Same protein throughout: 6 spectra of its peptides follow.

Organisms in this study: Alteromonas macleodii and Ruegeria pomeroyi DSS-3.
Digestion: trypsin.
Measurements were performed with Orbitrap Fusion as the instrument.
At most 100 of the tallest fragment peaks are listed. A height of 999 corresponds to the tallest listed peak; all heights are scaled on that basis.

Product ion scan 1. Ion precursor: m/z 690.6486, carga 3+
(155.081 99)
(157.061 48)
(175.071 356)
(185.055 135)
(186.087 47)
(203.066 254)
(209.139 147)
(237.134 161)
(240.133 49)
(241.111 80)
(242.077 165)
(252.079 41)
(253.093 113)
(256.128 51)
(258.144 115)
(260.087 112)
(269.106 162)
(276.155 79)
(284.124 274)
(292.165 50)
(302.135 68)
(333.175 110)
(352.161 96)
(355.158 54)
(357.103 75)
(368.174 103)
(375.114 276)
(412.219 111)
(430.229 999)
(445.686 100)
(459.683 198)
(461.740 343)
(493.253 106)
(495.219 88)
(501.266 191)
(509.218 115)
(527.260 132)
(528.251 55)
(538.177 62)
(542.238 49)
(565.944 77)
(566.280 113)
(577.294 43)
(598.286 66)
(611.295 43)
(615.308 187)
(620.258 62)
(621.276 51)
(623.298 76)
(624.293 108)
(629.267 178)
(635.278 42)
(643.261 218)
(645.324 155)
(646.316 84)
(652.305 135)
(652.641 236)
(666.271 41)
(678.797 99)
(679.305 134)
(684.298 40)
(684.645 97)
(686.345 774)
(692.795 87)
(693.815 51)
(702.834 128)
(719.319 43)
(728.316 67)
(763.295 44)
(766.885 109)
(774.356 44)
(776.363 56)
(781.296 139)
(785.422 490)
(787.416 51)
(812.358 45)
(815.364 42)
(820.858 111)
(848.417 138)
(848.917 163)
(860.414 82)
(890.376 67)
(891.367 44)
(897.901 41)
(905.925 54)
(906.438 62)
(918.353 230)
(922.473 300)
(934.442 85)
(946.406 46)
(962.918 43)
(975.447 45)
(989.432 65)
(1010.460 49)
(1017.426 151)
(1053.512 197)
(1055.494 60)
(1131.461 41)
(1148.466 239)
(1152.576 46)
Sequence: DSGDYKDHVMHVANAPGEK
How sure: secure, 99%
What each peak is: [(155.081, "int. PG"), (175.071, "a2+"), (185.055, "b2-H2O+"), (186.087, "int. AN"), (203.066, "b2+"), (209.139, "int. HV-CO"), (237.134, "int. HV"), (241.111, "int. MH-CO"), (242.077, "b3-H2O+"), (253.093, "int. DH"), (258.144, "y2-H2O+"), (260.087, "b3+"), (269.106, "int. MH"), (276.155, "y2+"), (284.124, "int. PGE"), (292.165, "int. YK"), (333.175, "y3+"), (352.161, "int. DHV"), (355.158, "int. APGE"), (357.103, "b4-H2O+"), (368.174, "int. HVM"), (375.114, "b4+"), (412.219, "y4-H2O+"), (430.229, "y4+"), (459.683, "b8++"), (461.740, "y9++"), (501.266, "y5+"), (509.218, "b9++"), (527.260, "y10++"), (538.177, "b5+"), (598.286, "y6-NH3+"), (615.308, "y6+"), (623.298, "y17+++"), (643.261, "b11++"), (645.324, "y12++"), (652.305, "y18+++"), (652.641, "y18+++ isotope"), (666.271, "b6+"), (684.645, "parent-H2O+++"), (686.345, "y7+"), (692.795, "b12++"), (702.834, "y13++"), (719.319, "b13-H2O++"), (728.316, "b13++"), (763.295, "b7-H2O+"), (766.885, "y14++"), (781.296, "b7+"), (820.858, "b15++"), (848.417, "y15++"), (848.917, "y15++ isotope"), (897.901, "b17++"), (905.925, "y16++"), (918.353, "b8+"), (922.473, "y9+"), (934.442, "y17++"), (989.432, "a9+"), (1017.426, "b9+"), (1053.512, "y10+"), (1148.466, "b10+"), (1152.576, "y11+")]

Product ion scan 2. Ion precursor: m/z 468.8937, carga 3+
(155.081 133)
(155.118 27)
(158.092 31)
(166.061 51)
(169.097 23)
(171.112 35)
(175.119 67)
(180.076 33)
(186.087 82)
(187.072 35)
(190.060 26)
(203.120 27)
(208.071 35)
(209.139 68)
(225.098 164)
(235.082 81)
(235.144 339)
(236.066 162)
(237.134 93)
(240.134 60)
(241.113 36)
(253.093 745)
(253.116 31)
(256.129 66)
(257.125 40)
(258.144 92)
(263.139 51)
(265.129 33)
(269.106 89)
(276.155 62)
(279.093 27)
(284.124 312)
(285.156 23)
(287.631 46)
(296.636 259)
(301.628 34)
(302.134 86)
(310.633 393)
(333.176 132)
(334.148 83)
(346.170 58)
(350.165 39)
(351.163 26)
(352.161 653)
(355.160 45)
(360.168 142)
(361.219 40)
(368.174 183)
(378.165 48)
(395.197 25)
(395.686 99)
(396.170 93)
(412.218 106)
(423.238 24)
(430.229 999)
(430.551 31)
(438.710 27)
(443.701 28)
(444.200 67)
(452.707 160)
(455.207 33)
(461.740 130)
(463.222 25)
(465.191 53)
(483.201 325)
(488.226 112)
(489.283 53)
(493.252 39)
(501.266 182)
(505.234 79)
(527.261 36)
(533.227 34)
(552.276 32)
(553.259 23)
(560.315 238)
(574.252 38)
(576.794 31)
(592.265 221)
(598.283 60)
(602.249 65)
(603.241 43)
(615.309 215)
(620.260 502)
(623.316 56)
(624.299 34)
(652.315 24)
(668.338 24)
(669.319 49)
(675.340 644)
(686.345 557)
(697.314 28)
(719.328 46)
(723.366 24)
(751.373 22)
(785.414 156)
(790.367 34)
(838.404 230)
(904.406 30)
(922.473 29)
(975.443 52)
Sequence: DHVMHVANAPGEK
How sure: secure, 99%
What each peak is: [(155.081, "int. PG"), (158.092, "int. AN-CO"), (169.097, "int. AP"), (171.112, "int. VA"), (186.087, "int. AN"), (187.072, "int. GE"), (209.139, "int. HV-CO"), (225.098, "a2+"), (235.082, "b2-H2O+"), (237.134, "int. HV"), (241.113, "int. MH-CO"), (253.093, "b2+"), (257.125, "int. ANA"), (258.144, "y2-H2O+"), (269.106, "int. MH"), (276.155, "y2+"), (284.124, "int. PGE"), (285.156, "int. VAN"), (301.628, "b5-H2O++"), (310.633, "b5++"), (333.176, "y3+"), (334.148, "b3-H2O+"), (351.163, "b6-H2O++"), (352.161, "b3+"), (355.160, "int. APGE"), (360.168, "b6++"), (368.174, "int. HVM"), (395.686, "b7++"), (412.218, "y4-H2O+"), (430.229, "y4+"), (430.551, "y12+++"), (443.701, "b8-H2O++"), (452.707, "b8++"), (455.207, "a4+"), (461.740, "y9++"), (463.222, "parent-NH3+++"), (465.191, "b4-H2O+"), (483.201, "b4+"), (488.226, "b9++"), (501.266, "y5+"), (505.234, "int. HVMH"), (527.261, "y10++"), (576.794, "y11++"), (592.265, "a5+"), (598.283, "y6-NH3+"), (602.249, "b5-H2O+"), (615.309, "y6+"), (620.260, "b5+"), (668.338, "y7-H2O+"), (669.319, "y7-NH3+"), (686.345, "y7+"), (719.328, "b6+"), (785.414, "y8+"), (790.367, "b7+"), (904.406, "b8+"), (922.473, "y9+"), (975.443, "b9+")]

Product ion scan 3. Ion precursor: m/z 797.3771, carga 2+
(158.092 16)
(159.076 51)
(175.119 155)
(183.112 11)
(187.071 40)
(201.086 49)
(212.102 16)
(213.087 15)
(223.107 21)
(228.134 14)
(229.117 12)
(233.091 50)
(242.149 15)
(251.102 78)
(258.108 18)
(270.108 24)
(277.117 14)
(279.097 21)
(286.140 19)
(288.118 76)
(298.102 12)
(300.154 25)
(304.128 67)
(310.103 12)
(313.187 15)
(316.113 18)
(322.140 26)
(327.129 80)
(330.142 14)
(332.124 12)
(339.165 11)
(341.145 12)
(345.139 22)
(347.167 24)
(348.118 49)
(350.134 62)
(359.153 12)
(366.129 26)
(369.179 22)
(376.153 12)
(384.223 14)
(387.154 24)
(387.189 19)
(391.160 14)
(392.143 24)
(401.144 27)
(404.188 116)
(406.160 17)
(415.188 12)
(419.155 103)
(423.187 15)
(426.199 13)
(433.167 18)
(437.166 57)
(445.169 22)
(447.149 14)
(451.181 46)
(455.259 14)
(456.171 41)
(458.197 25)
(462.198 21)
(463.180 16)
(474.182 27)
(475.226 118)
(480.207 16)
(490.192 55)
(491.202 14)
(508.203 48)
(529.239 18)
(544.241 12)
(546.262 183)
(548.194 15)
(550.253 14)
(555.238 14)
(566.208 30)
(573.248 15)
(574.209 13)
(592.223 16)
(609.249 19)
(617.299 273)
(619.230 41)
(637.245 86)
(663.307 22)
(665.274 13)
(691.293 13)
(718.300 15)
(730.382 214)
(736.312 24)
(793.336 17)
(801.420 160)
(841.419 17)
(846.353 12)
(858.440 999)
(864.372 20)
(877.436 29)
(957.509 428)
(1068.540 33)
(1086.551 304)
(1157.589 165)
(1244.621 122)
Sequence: ADYSAEVGALAAAGGDR
How sure: secure, 99%
What each peak is: [(158.092, "y1-NH3+"), (159.076, "a2+"), (175.119, "y1+"), (187.071, "b2+"), (201.086, "int. AE"), (223.107, "int. YS-CO"), (228.134, "int. VGA"), (229.117, "int. EV"), (233.091, "int. YS-H2O"), (242.149, "int. GAL"), (251.102, "int. YS"), (270.108, "int. SAE-H2O"), (279.097, "int. DY"), (286.140, "int. EVG"), (288.118, "int. SAE"), (300.154, "int. AEV"), (313.187, "int. GALA"), (322.140, "a3+"), (330.142, "y3-NH3+"), (332.124, "b3-H2O+"), (347.167, "y3+"), (348.118, "int. DYS-H2O"), (350.134, "b3+"), (366.129, "int. DYS"), (387.189, "int. SAEV"), (404.188, "y4+"), (419.155, "b4-H2O+"), (437.166, "b4+"), (451.181, "int. YSAE"), (458.197, "y5-NH3+"), (475.226, "y5+"), (480.207, "a5+"), (490.192, "b5-H2O+"), (508.203, "b5+"), (529.239, "y6-NH3+"), (546.262, "y6+"), (609.249, "a6+"), (617.299, "y7+"), (619.230, "b6-H2O+"), (637.245, "b6+"), (718.300, "b7-H2O+"), (730.382, "y8+"), (736.312, "b7+"), (793.336, "b8+"), (801.420, "y9+"), (841.419, "y10-NH3+"), (846.353, "b9-H2O+"), (858.440, "y10+"), (864.372, "b9+"), (957.509, "y11+"), (1068.540, "y12-H2O+"), (1086.551, "y12+"), (1157.589, "y13+"), (1244.621, "y14+")]

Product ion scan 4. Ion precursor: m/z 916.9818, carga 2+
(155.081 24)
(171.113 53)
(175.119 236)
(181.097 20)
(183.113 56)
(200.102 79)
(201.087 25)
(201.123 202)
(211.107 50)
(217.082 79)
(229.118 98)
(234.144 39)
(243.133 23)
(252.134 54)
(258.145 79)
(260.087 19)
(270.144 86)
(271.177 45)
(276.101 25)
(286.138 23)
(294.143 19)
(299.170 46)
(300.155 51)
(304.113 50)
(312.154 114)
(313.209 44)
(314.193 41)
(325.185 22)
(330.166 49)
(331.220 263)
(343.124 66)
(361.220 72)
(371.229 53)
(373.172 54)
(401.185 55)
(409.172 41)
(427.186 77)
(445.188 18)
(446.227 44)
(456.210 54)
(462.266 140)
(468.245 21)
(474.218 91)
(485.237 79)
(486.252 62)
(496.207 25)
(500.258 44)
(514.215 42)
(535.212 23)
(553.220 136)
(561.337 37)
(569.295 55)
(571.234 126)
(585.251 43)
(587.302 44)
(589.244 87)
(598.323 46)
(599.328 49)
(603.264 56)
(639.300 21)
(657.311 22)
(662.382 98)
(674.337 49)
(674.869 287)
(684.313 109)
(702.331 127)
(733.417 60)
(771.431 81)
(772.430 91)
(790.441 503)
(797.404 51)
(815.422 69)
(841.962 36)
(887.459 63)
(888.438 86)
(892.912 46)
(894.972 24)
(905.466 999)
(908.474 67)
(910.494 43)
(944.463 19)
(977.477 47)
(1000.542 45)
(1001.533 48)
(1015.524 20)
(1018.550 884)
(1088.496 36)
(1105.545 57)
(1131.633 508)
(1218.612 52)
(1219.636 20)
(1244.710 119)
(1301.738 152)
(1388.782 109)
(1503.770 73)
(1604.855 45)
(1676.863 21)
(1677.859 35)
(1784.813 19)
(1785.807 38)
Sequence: EVTDSGLLLDGATVTSVR
How sure: secure, 99%
What each peak is: [(171.113, "int. GL"), (175.119, "y1+"), (201.123, "a2+"), (211.107, "b2-H2O+"), (217.082, "int. TD"), (229.118, "b2+"), (258.145, "int. SGL"), (260.087, "int. DSG"), (286.138, "int. LDG"), (304.113, "int. TDS"), (312.154, "b3-H2O+"), (330.166, "b3+"), (361.220, "y3+"), (371.229, "int. SGLL"), (373.172, "int. DSGL"), (427.186, "b4-H2O+"), (445.188, "b4+"), (462.266, "y4+"), (514.215, "b5-H2O+"), (561.337, "y5+"), (571.234, "b6-H2O+"), (589.244, "b6+"), (662.382, "y6+"), (674.337, "a7+"), (684.313, "b7-H2O+"), (702.331, "b7+"), (733.417, "y7+"), (772.430, "y8-H2O+"), (790.441, "y8+"), (797.404, "b8-H2O+"), (815.422, "b8+"), (887.459, "y9-H2O+"), (888.438, "y9-NH3+"), (905.466, "y9+"), (908.474, "parent-NH3++"), (910.494, "b9-H2O+"), (1000.542, "y10-H2O+"), (1001.533, "y10-NH3+"), (1018.550, "y10+"), (1131.633, "y11+"), (1244.710, "y12+"), (1301.738, "y13+"), (1388.782, "y14+"), (1604.855, "y16+")]

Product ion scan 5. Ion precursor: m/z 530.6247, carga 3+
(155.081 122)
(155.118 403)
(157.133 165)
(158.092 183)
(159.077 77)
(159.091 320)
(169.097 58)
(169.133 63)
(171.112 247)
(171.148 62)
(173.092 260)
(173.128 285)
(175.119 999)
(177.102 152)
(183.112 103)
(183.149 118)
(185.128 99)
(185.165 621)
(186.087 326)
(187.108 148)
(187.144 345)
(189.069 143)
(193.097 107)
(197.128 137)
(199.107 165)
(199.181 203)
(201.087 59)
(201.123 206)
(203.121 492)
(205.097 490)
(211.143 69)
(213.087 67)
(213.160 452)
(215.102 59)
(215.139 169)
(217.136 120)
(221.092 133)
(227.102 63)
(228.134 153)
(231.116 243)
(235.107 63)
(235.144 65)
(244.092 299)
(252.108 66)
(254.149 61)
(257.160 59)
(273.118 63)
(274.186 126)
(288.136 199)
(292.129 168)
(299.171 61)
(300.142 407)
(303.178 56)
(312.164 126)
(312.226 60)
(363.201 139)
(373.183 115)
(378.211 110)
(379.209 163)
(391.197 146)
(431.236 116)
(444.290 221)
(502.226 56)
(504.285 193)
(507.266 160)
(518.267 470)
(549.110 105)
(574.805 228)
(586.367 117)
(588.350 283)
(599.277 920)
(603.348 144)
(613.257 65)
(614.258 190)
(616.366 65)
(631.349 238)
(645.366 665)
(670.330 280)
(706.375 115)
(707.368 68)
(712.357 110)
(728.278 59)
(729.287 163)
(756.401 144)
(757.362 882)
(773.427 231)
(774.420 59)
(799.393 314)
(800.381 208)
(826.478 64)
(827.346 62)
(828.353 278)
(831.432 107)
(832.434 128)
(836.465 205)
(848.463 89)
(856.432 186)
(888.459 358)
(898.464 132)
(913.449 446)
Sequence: LVVAGYVDQGGSGIVR
How sure: secure, 99%
What each peak is: [(158.092, "y1-NH3+"), (175.119, "y1+"), (185.165, "a2+"), (213.160, "b2+"), (228.134, "int. VAG"), (257.160, "y2-NH3+"), (274.186, "y2+"), (292.129, "int. AGY"), (312.226, "b3+"), (378.211, "y8-H2O++"), (391.197, "int. VAGY"), (444.290, "y4+"), (588.350, "y6+"), (603.348, "b6+"), (645.366, "y7+"), (756.401, "y8-NH3+"), (773.427, "y8+"), (888.459, "y9+")]

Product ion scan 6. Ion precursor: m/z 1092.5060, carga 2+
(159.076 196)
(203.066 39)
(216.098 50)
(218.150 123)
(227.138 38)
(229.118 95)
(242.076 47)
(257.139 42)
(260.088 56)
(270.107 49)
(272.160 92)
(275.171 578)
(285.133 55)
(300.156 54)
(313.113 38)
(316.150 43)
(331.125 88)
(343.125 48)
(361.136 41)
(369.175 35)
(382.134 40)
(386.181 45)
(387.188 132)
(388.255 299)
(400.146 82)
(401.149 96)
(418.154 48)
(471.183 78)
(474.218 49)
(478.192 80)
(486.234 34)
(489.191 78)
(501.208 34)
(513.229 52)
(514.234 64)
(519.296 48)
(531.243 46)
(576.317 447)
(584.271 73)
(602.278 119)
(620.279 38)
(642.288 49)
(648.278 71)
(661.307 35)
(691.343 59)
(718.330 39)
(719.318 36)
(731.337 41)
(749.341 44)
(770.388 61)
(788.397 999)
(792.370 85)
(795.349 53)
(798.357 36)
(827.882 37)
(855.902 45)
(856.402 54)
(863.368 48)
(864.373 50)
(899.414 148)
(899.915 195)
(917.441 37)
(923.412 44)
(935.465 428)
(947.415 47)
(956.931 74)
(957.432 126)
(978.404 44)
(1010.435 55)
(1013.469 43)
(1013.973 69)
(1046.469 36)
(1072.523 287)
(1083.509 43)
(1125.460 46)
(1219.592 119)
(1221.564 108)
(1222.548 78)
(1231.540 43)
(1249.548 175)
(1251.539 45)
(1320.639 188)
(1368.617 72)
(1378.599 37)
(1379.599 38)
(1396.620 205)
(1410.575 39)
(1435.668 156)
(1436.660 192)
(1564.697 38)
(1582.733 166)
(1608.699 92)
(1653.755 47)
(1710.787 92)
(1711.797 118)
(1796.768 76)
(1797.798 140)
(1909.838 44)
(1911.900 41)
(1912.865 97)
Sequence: SAIDSGAFDTFHFPDGMIGAK
How sure: secure, 99%
What each peak is: [(159.076, "b2+"), (203.066, "int. DS"), (216.098, "int. SGA"), (218.150, "y2+"), (229.118, "int. ID"), (242.076, "int. DSG-H2O"), (257.139, "int. FH-CO"), (260.088, "int. DSG"), (270.107, "int. PDG"), (272.160, "b3+"), (275.171, "y3+"), (285.133, "int. FH"), (300.156, "int. AID"), (316.150, "int. IDS"), (331.125, "int. DSGA"), (369.175, "b4-H2O+"), (386.181, "int. TFH"), (387.188, "b4+"), (388.255, "y4+"), (401.149, "int. PDGM"), (474.218, "b5+"), (501.208, "int. DTFH"), (513.229, "b6-H2O+"), (514.234, "int. PDGMI"), (519.296, "y5+"), (531.243, "b6+"), (576.317, "y6+"), (584.271, "b7-H2O+"), (602.278, "b7+"), (691.343, "y7+"), (731.337, "b8-H2O+"), (749.341, "b8+"), (770.388, "y8-H2O+"), (788.397, "y8+"), (855.902, "y16++"), (856.402, "y16++ isotope"), (864.373, "b9+"), (899.414, "y17++"), (899.915, "y17++ isotope"), (935.465, "y9+"), (947.415, "b10-H2O+"), (956.931, "y18++"), (957.432, "y18++ isotope"), (1013.469, "y19++"), (1013.973, "y19++ isotope"), (1072.523, "y10+"), (1083.509, "parent-H2O++"), (1219.592, "y11+"), (1231.540, "b12-H2O+"), (1249.548, "b12+"), (1320.639, "y12+"), (1368.617, "a13+"), (1378.599, "b13-H2O+"), (1379.599, "b13-H2O+ isotope"), (1396.620, "b13+"), (1435.668, "y13+"), (1436.660, "y13+ isotope"), (1582.733, "y14+"), (1608.699, "b15+"), (1710.787, "y16+"), (1711.797, "y16+ isotope"), (1796.768, "b17+"), (1909.838, "b18+"), (1912.865, "y18+")]

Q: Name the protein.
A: Branched-chain amino acid ABC transporter, periplasmic substrate-binding protein (SPO1939, Q5LS31, Ruegeria pomeroyi).

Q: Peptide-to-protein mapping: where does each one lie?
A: EVTDSGLLLDGATVTSVR (56-73), ADYSAEVGALAAAGGDR (208-224), LVVAGYVDQGGSGIVR (225-240), SAIDSGAFDTFHFPDGMIGAK (241-261), DSGDYKDHVMHVANAPGEK (324-342), DHVMHVANAPGEK (330-342).

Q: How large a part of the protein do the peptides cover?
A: 91 out of 397 residues (23%).